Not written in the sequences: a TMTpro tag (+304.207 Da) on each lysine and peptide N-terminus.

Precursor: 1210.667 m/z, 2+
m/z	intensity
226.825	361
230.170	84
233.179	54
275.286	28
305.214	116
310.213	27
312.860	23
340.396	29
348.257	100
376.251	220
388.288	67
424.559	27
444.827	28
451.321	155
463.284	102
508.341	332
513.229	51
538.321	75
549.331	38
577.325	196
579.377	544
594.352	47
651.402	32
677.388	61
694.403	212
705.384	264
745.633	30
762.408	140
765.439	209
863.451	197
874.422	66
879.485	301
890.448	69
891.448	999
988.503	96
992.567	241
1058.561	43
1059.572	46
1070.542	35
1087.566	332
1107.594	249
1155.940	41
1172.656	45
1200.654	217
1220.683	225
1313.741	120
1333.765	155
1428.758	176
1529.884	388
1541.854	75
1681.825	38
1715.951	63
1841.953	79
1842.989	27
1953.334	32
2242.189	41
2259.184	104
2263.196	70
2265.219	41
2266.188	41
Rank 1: ASNQGEPVILDINADAGK - very high
PTMs: only the fixed ones | Chemical formula: C92[13C]14H176N24[15N]4O35 | Intensity explained: 83% | Cleavages seen: 17 of 17 | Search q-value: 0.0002 | Precursor neutral mass: 2419.319 Da | Order taken from the database: none
Fragment ions:
226.825	361	unknown
230.170	84	unknown
233.179	54	unknown
275.286	28	unknown
305.214	116	cleaved tag
310.213	27	int. PVI
312.860	23	unknown
340.396	29	unknown
348.257	100	a1
376.251	220	b1
388.288	67	unknown
424.559	27	unknown
444.827	28	unknown
451.321	155	y1
463.284	102	b2
508.341	332	y2
513.229	51	unknown
538.321	75	int. PVILD
549.331	38	a3
577.325	196	b3
579.377	544	y3
594.352	47	unknown
651.402	32	int. PVILDI
677.388	61	a4
694.403	212	y4
705.384	264	b4
745.633	30	unknown
762.408	140	b5
765.439	209	y5
863.451	197	a6
874.422	66	b6-NH3
879.485	301	y6
890.448	69	unknown
891.448	999	b6
988.503	96	b7
992.567	241	y7
1058.561	43	unknown
1059.572	46	a8
1070.542	35	b8-NH3
1087.566	332	b8
1107.594	249	y8
1155.940	41	unknown
1172.656	45	a9
1200.654	217	b9
1220.683	225	y9
1313.741	120	b10
1333.765	155	y10
1428.758	176	b11
1529.884	388	y12
1541.854	75	b12
1681.825	38	unknown
1715.951	63	y14
1841.953	79	b15
1842.989	27	unknown
1953.334	32	unknown
2242.189	41	unknown
2259.184	104	unknown
2263.196	70	unknown
2265.219	41	unknown
2266.188	41	unknown

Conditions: enzyme=trypsin. Acquisition was done on Orbitrap Fusion Lumos.